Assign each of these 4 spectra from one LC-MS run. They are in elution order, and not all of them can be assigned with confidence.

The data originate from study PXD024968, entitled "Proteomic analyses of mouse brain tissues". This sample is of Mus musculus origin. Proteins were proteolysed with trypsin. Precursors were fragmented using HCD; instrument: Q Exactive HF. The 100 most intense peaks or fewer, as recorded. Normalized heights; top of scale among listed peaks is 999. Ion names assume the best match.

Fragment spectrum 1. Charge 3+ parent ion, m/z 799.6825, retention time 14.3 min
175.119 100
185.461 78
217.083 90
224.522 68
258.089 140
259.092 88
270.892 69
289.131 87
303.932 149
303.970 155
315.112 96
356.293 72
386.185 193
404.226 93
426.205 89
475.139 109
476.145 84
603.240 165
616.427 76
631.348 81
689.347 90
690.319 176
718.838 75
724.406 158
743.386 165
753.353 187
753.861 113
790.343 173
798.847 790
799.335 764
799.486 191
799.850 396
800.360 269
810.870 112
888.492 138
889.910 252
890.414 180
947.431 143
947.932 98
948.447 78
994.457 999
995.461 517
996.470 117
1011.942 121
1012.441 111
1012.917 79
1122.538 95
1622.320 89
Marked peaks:
mz,ion
889.910,y18++
753.353,y15++
890.414,y18++ iso1
947.431,y19++
888.492,y8
1011.942,y20++
753.861,y15++ iso1
810.870,y16++
1012.441,y20++ iso1
175.119,y1
947.932,y19++ iso1
689.347,y13++
631.348,y6
Best hit: ASSEEDGTN(deam)GASEASDEKEAAGKR, probability 0.85 / anything else, probability 0.15
Precursor error: +1.9 ppm | Explained intensity: 20% | Taxon: Mus musculus | Neutral mass: 2396.026 Da

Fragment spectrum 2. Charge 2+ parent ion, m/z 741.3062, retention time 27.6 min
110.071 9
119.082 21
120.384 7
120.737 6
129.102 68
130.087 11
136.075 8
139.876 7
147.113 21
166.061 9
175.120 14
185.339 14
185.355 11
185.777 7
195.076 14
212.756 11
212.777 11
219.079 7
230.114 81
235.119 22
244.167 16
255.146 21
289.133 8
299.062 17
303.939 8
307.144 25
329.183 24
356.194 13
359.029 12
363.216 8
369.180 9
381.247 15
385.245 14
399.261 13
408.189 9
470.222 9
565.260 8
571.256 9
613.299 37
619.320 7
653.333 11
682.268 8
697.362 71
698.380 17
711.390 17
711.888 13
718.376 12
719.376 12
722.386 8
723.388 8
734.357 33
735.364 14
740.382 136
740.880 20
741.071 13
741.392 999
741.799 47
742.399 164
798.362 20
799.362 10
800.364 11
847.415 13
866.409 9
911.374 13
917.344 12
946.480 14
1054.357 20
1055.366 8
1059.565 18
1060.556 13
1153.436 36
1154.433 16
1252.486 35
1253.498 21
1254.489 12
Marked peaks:
mz,ion
230.114,b2
129.102,y1-H2O
1153.436,y9
1252.486,y10
307.144,y2
329.183,b3
1253.498,y10 iso1
147.113,y1
1054.357,y8
1154.433,y9 iso1
917.344,y7
130.087,y1-NH3
408.189,y3
571.256,y4
136.075,immonium Y
1055.366,y8 iso1
682.268,y11-NH3++
289.133,y2-H2O
565.260,b5
Best hit: TQVVDC(cam)GEYTC(cam)K with a sodium ion in place of a proton (+21.982 Da) (unlocalised), probability 0.90
Taxon: Mus musculus | Neutral mass: 1480.598 Da

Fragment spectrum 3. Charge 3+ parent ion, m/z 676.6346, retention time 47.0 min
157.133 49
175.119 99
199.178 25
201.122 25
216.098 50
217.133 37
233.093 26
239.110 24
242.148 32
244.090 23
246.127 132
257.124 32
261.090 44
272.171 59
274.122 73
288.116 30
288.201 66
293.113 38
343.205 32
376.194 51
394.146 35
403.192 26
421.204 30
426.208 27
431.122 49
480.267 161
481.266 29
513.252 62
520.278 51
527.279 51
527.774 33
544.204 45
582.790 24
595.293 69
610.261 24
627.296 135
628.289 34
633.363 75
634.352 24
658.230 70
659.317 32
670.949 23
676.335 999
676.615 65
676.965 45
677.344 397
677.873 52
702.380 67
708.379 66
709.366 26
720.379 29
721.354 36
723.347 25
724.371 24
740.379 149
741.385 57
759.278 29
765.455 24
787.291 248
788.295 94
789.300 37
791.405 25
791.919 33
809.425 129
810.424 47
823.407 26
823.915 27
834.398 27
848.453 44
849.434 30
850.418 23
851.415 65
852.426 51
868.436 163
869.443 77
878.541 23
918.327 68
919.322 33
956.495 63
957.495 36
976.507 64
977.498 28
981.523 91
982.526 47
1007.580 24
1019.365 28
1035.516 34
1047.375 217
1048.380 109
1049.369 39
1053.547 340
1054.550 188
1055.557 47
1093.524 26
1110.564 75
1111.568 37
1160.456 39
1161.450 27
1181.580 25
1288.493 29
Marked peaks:
mz,ion
787.291,b7
1047.375,b9
868.436,y7
740.379,y6
627.296,y5
1048.380,b9 iso1
175.119,y1
788.295,b7 iso1
981.523,y8
869.443,y7 iso1
1110.564,y9
918.327,b8
851.415,y7-NH3
513.252,y4
741.385,y6 iso1
852.426,y7-NH3 iso1
376.194,y3
431.122,b4
982.526,y8 iso1
544.204,b5
1160.456,b10
1111.568,y9 iso1
789.300,b7 iso2
1161.450,b10 iso1
426.208,y7-NH3++
723.347,y6-NH3
Best hit: M(ox)E(-h2o)GDLNEMEIQLNHSNR, probability 0.45 / M(ox)EGD(-h2o)LNEMEIQLNHSNR, probability 0.40 / M(ox)EGDLNE(-h2o)MEIQLNHSNR, probability 0.05
Neutral mass: 2026.882 Da

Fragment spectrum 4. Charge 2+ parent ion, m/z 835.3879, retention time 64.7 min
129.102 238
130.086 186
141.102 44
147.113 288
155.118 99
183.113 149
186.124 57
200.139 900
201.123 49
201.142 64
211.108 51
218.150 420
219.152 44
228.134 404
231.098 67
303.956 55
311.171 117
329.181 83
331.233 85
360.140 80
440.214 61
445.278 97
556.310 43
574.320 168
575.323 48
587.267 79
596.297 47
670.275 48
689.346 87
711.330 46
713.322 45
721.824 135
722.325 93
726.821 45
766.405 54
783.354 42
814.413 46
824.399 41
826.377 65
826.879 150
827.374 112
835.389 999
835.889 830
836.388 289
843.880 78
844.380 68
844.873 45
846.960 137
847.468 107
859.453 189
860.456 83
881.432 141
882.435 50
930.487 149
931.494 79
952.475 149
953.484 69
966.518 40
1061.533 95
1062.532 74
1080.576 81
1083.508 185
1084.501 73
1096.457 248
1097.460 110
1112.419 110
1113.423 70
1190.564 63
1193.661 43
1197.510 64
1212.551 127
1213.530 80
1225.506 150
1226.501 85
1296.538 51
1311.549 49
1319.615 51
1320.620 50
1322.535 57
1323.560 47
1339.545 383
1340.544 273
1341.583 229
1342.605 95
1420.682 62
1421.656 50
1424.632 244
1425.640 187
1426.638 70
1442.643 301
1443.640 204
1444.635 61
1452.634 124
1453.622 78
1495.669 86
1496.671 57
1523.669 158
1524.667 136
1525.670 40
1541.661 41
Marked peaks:
mz,ion
835.389,prec++
200.139,a2
835.889,prec++ iso1
218.150,y2
228.134,b2
1339.545,b12
1442.643,y13
836.388,prec++ iso2
147.113,y1
1340.544,b12 iso1
1096.457,b10
1424.632,y13-H2O
129.102,y1-H2O
1341.583,y12
1443.640,y13 iso1
1425.640,y13-H2O iso1
130.086,y1-NH3
1083.508,y10
574.320,y5
1523.669,b14
1225.506,b11
826.879,prec-NH3++
952.475,y9
881.432,y8
1524.667,b14 iso1
721.824,y13++
1212.551,y11
1452.634,b13
311.171,b3-H2O
827.374,prec-NH3++ iso1
1097.460,b10 iso1
445.278,y4
722.325,y13++ iso1
1495.669,a14
1226.501,b11 iso1
331.233,y3
329.181,b3
360.140,internal TEE
587.267,b5
1426.638,y13-H2O iso2
953.484,y9 iso1
231.098,internal TE
826.377,prec-H2O++
1197.510,a11
201.142,a2 iso1
1444.635,y13 iso2
440.214,b4-H2O
1496.671,a14 iso1
211.108,b2-NH3
882.435,y8 iso1
1311.549,a12
201.123,y2-NH3
575.323,y5 iso1
711.330,y6
219.152,y2 iso1
556.310,y5-H2O
1525.670,b14 iso2
Best hit: NLTEEMAGLDENIAK and a sodium ion in place of a proton (+21.982 Da), position not fixed by the fragments, probability 0.90
Neutral mass: 1668.761 Da